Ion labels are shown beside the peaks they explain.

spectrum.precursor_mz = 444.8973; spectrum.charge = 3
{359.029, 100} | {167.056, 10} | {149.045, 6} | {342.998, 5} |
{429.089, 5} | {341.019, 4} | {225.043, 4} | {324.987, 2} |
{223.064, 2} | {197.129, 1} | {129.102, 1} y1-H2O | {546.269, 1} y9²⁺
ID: QISEKEEADRK - tentative

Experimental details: Biological source: Mycobacterium tuberculosis H37Rv. enzyme=trypsin. The instrument in this experiment was Orbitrap Eclipse.